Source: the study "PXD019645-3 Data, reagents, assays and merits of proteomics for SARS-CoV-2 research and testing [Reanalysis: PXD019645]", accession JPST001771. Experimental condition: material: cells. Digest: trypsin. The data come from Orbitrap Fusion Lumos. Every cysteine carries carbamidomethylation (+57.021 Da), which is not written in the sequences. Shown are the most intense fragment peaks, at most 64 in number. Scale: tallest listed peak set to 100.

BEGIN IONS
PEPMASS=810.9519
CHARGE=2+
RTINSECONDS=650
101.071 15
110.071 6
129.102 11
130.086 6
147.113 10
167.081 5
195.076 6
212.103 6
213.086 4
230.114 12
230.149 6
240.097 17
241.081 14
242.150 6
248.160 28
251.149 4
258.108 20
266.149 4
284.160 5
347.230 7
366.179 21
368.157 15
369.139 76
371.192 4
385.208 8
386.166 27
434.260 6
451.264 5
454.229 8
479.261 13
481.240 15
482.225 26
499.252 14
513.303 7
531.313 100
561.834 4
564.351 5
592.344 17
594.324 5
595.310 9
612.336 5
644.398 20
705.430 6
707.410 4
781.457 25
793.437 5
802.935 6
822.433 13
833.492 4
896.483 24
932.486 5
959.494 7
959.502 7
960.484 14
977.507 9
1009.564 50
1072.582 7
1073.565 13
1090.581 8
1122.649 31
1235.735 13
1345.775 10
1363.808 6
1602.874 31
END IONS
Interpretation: QEQLILDHLPSVTK (confident)
Modified residues: none | Molecular formula: C72H121N19O23 | Theoretical neutral mass: 1619.8883 Da | Error: +0.6 ppm | Matched intensity: 86% | Bond coverage: 12 of 13 | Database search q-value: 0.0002 | Residues whose order the peaks leave open: Q1-E2
Peak assignments: 147.113 is y1; 248.160 is y2; 347.230 is y3; 434.260 is y4; 531.313 is y5; 644.398 is y6; 781.457 is y7; 896.483 is y8; 1009.564 is y9; 1122.649 is y10; 561.834 is y10^2; 1235.735 is y11; 258.108 is b2; 386.166 is b3; 499.252 is b4; 612.336 is b5; 977.507 is b8; 1090.581 is b9; 594.324 is b10^2; 129.102 is y1-H2O; 130.086 is y1-NH3; 230.149 is y2-H2O; 513.303 is y5-H2O; 1345.775 is y12-H2O; 240.097 is b2-H2O; 241.081 is b2-NH3; 368.157 is b3-H2O; 369.139 is b3-NH3; 481.240 is b4-H2O; 482.225 is b4-NH3; 595.310 is b5-NH3; 707.410 is b6-H2O; 822.433 is b7-H2O; 959.494 is b8-H2O; 960.484 is b8-NH3; 1072.582 is b9-H2O; 1073.565 is b9-NH3; 101.071 is a1; 230.114 is a2; 242.150 is int. QL; 251.149 is int. HL; 266.149 is int. PSV-H2O; 284.160 is int. PSV; 366.179 is int. LDH; 371.192 is int. EQL; 385.208 is int. PSVT; 479.261 is int. ILDH; 110.071 is imm H